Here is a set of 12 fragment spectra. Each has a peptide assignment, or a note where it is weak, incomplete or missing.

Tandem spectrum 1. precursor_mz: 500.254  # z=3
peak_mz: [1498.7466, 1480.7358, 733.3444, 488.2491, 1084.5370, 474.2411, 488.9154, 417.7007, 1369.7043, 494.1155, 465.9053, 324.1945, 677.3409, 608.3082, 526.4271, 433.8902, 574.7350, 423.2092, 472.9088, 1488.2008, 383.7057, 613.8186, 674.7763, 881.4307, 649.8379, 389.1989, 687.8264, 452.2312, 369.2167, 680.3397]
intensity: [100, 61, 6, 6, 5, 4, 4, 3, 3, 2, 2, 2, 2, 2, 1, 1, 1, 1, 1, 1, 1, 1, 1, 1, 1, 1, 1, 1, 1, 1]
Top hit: EAK[hydroxyisobutyryl]HITDEADRK
Estimated confidence: tentative, 40%
Alternative assignments: n/a
Identified fragments:
| m/z | ion |
|---|---|
| 733.34 | y(6) |
| 417.70 | y(7)^2 |
| 474.24 | y(8)^2 |
| 1084.54 | y(9) |
| 649.84 | y(10)^2 |
| 1369.70 | y(11) |
| 383.71 | b(6)^2 |
| 881.43 | b(7) |
| 1498.75 | parent |

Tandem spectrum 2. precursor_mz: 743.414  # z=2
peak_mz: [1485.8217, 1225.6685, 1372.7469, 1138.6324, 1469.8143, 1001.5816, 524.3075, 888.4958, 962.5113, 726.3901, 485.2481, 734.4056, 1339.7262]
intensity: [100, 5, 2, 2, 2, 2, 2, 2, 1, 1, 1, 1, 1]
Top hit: IFSHLQHVK[hydroxyisobutyryl]YK
Estimated confidence: good, 85%
Alternative assignments: n/a
Theoretical neutral mass: 1484.8140 Da
Identified fragments:
| m/z | ion |
|---|---|
| 524.31 | y(3) |
| 888.50 | y(6) |
| 1001.58 | y(7) |
| 1138.63 | y(8) |
| 1225.67 | y(9) |
| 1372.75 | y(10) |
| 485.25 | b(4) |
| 726.39 | b(6) |
| 962.51 | b(8) |
| 1339.73 | b(10) |
| 734.41 | parent-18^2 |
| 1485.82 | parent |

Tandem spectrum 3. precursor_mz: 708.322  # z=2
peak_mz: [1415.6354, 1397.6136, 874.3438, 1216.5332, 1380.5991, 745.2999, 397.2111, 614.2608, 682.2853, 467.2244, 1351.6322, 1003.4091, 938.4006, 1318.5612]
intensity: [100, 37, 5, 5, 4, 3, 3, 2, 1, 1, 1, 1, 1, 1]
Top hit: QAK[hydroxyisobutyryl]QEMM[Oxidation]EYR
Estimated confidence: tentative, 40%
Alternative assignments: n/a
Identified fragments:
| m/z | ion |
|---|---|
| 467.22 | y(3) |
| 614.26 | y(4) |
| 745.30 | y(5) |
| 874.34 | y(6) |
| 1216.53 | y(8) |
| 938.40 | y(7)-64 |
| 397.21 | b(3)-17 |
| 1415.64 | parent |

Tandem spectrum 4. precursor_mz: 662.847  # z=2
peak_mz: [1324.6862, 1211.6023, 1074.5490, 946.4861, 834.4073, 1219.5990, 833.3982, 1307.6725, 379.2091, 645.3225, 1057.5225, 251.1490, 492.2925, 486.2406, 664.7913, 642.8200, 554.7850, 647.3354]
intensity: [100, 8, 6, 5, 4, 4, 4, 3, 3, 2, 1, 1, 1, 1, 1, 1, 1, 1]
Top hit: LHQLDAEK[hydroxyisobutyryl]ER
Estimated confidence: good, 85%
Alternative assignments: n/a
Theoretical neutral mass: 1323.6783 Da; Protein match: Tripeptidyl-peptidase 2 (Tpp2, Q64514)
Identified fragments:
| m/z | ion |
|---|---|
| 647.34 | y(4) |
| 833.40 | y(6) |
| 946.49 | y(7) |
| 1074.55 | y(8) |
| 1211.60 | y(9) |
| 251.15 | b(2) |
| 379.21 | b(3) |
| 492.29 | b(4) |
| 1057.52 | y(8)-17 |
| 1324.69 | parent |

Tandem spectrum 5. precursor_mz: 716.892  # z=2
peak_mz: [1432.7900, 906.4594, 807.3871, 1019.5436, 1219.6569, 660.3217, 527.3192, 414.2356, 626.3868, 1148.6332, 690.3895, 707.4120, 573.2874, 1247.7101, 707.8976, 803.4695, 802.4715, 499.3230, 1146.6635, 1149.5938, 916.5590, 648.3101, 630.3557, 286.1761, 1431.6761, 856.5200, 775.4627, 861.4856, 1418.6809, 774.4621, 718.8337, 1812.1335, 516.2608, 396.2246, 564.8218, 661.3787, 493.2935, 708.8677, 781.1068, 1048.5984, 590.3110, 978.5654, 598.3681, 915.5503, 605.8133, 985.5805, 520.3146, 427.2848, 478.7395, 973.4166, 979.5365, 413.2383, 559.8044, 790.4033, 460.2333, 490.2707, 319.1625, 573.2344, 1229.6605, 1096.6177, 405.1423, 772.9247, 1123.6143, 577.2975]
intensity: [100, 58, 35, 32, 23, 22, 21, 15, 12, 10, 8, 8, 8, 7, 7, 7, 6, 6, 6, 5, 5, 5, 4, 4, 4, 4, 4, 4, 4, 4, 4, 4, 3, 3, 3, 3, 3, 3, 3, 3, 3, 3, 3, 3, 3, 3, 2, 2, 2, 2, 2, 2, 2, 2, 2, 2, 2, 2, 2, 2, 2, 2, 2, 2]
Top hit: GGVK[Lactyl]IVFSPEEAK
Estimated confidence: fair, 75%
Alternative assignments: n/a
Identified fragments:
| m/z | ion |
|---|---|
| 573.29 | y(5) |
| 660.32 | y(6) |
| 807.39 | y(7) |
| 906.46 | y(8) |
| 1019.54 | y(9) |
| 1219.66 | y(10) |
| 414.24 | b(4) |
| 527.32 | b(5) |
| 626.39 | b(6) |
| 396.22 | b(4)-18 |
| 499.32 | a(5) |

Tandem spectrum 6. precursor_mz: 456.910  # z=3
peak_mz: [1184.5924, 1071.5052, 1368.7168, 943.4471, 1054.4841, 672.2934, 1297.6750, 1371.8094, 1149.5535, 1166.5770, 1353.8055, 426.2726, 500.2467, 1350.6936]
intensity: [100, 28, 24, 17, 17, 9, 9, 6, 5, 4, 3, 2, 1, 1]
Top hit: ALLQGK[hydroxyisobutyryl]GDSEHK
Estimated confidence: good, 90%
Alternative assignments: n/a
Theoretical neutral mass: 1367.7045 Da; Protein match: Myosin-9 (Myh9, Q8VDD5)
Identified fragments:
| m/z | ion |
|---|---|
| 500.25 | y(4) |
| 672.29 | y(6) |
| 943.45 | y(8) |
| 1071.51 | y(9) |
| 1184.59 | y(10) |
| 1297.68 | y(11) |
| 426.27 | b(4) |
| 1054.48 | y(9)-17 |
| 1166.58 | y(10)-18 |
| 1368.72 | parent |

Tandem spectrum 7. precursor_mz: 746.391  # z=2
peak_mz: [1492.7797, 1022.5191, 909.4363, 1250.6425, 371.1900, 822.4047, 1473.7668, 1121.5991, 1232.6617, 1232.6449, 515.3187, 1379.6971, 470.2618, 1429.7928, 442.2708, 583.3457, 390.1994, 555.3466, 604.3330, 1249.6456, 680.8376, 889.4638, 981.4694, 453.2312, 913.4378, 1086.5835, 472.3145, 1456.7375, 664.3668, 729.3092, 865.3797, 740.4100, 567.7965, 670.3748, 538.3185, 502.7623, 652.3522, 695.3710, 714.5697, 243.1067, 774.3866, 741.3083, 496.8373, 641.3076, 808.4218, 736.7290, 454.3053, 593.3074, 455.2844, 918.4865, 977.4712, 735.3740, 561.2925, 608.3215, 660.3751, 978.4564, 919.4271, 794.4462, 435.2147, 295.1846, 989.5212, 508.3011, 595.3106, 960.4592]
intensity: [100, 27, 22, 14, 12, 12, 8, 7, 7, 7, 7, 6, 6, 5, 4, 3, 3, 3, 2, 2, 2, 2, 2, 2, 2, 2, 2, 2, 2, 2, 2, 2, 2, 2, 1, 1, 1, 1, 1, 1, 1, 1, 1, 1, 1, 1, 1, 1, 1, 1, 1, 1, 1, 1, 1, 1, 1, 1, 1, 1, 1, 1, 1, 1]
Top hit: LEQVLSSMK[hydroxyisobutyryl]ENK
Estimated confidence: good, 90%
Alternative assignments: n/a
Theoretical neutral mass: 1490.7650 Da; Protein match: Isocitrate dehydrogenase [NAD] subunit, mitochondrial (Idh3b, Q91VA7)
Identified fragments:
| m/z | ion |
|---|---|
| 390.20 | y(3) |
| 604.33 | y(4) |
| 735.37 | y(5) |
| 822.40 | y(6) |
| 909.44 | y(7) |
| 1022.52 | y(8) |
| 1121.60 | y(9) |
| 561.29 | y(9)^2 |
| 1249.65 | y(10) |
| 371.19 | b(3) |
| 470.26 | b(4) |
| 583.35 | b(5) |
| 670.37 | b(6) |
| 502.76 | y(8)-18^2 |
| 680.84 | y(11)-18^2 |
| 453.23 | b(4)-17 |

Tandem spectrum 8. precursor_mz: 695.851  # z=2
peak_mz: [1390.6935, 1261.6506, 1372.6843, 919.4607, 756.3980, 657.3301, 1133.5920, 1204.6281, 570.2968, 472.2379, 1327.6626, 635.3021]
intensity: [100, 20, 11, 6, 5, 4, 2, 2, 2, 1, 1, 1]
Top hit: EGAK[hydroxyisobutyryl]YVSHGATGK
Estimated confidence: good, 90%
Alternative assignments: n/a
Theoretical neutral mass: 1389.6888 Da; Protein match: Argininosuccinate synthase (Ass1, P16460)
Identified fragments:
| m/z | ion |
|---|---|
| 570.30 | y(6) |
| 657.33 | y(7) |
| 756.40 | y(8) |
| 919.46 | y(9) |
| 1133.59 | y(10) |
| 1204.63 | y(11) |
| 1261.65 | y(12) |
| 472.24 | b(4) |
| 635.30 | b(5) |
| 1390.69 | parent |

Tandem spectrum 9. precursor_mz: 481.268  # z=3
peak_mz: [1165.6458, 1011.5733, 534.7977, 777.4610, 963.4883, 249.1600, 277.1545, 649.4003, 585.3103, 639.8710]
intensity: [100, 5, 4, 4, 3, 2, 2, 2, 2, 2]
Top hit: YLPGPHQK[hydroxyisobutyryl]IFR
Estimated confidence: good, 85%
Alternative assignments: n/a
Theoretical neutral mass: 1440.7878 Da; Protein match: Cytochrome P450 2J5 (Cyp2j5, O54749)
Identified fragments:
| m/z | ion |
|---|---|
| 649.40 | y(4) |
| 777.46 | y(5) |
| 1011.57 | y(7) |
| 534.80 | y(8)^2 |
| 1165.65 | y(9) |
| 639.87 | y(10)^2 |
| 277.15 | b(2) |
| 249.16 | a(2) |

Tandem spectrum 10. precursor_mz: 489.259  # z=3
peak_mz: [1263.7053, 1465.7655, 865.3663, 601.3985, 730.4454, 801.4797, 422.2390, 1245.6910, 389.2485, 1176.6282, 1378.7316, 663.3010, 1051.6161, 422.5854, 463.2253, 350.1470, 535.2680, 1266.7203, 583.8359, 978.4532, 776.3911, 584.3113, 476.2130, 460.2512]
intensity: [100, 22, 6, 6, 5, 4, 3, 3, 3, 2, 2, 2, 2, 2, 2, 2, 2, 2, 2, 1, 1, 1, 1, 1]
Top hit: SDPDHLAELVK[hydroxyisobutyryl]R
Estimated confidence: good, 90%
Alternative assignments: n/a
Theoretical neutral mass: 1464.7573 Da; Protein match: Unconventional myosin-VI (Myo6, Q64331)
Identified fragments:
| m/z | ion |
|---|---|
| 389.25 | y(2) |
| 601.40 | y(4) |
| 730.45 | y(5) |
| 801.48 | y(6) |
| 1051.62 | y(8) |
| 583.84 | y(9)^2 |
| 1263.71 | y(10) |
| 1378.73 | y(11) |
| 460.25 | y(11)^3 |
| 865.37 | b(8) |
| 978.45 | b(9) |
| 1245.69 | y(10)-18 |
| 1465.77 | parent |
| 350.15 | PDH internal |

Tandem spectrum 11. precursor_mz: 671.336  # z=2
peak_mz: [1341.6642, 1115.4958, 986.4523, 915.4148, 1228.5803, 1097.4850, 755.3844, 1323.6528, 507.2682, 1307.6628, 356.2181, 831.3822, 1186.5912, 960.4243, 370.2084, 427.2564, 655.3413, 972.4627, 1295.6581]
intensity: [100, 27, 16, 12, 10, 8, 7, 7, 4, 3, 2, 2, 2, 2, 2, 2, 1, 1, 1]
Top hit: LLEAC[Carbamidomethyl]TFHK[hydroxyisobutyryl]H
Estimated confidence: good, 90%
Alternative assignments: n/a
Theoretical neutral mass: 1340.6547 Da; Protein match: Serotransferrin (Tf, Q921I1)
Identified fragments:
| m/z | ion |
|---|---|
| 370.21 | y(2) |
| 507.27 | y(3) |
| 755.38 | y(5) |
| 915.41 | y(6) |
| 986.45 | y(7) |
| 1115.50 | y(8) |
| 1228.58 | y(9) |
| 356.22 | b(3) |
| 427.26 | b(4) |
| 972.46 | b(8) |
| 1186.59 | b(9) |
| 1097.49 | y(8)-18 |
| 1341.66 | parent |

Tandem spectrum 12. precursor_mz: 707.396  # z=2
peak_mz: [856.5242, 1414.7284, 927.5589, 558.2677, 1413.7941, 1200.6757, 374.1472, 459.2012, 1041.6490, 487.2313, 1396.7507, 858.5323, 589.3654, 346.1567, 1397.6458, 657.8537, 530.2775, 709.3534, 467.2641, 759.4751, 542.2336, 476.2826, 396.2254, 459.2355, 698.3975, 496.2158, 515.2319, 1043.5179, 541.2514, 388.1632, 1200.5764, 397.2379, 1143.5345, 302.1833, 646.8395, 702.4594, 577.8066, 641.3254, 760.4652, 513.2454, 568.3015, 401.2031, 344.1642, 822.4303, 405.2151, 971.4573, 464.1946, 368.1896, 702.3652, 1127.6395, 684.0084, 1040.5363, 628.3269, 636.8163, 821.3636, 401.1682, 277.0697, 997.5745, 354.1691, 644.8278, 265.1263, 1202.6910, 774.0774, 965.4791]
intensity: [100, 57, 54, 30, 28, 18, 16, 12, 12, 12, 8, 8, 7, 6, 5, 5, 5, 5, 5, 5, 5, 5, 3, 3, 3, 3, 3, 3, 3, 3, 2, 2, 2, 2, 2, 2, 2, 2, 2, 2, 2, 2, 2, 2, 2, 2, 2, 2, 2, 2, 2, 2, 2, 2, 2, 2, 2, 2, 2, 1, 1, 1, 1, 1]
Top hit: VNC[Carbamidomethyl]LAPGLIK[Lactyl]TR
Estimated confidence: good, 90%
Alternative assignments: n/a
Theoretical neutral mass: 1412.7810 Da; Protein match: Dehydrogenase/reductase SDR family member 4 (Dhrs4, Q99LB2)
Identified fragments:
| m/z | ion |
|---|---|
| 476.28 | y(3) |
| 589.37 | y(4) |
| 702.46 | y(5) |
| 759.48 | y(6) |
| 856.52 | y(7) |
| 927.56 | y(8) |
| 1200.68 | y(10) |
| 657.85 | y(11)^2 |
| 374.15 | b(3) |
| 487.23 | b(4) |
| 558.27 | b(5) |
| 346.16 | a(3) |
| 459.24 | a(4) |
| 530.28 | a(5) |
| 698.40 | parent-18^2 |
| 1413.79 | parent |
| 388.16 | NC[Carbamidomethyl]L internal |
| 459.20 | NC[Carbamidomethyl]LA internal |

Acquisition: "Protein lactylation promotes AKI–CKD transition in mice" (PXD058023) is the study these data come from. Sample from Mus musculus. For digestion, trypsin was used. The mass spectrometer was timsTOF Pro. Note that fragments of known charge are reported as if singly charged.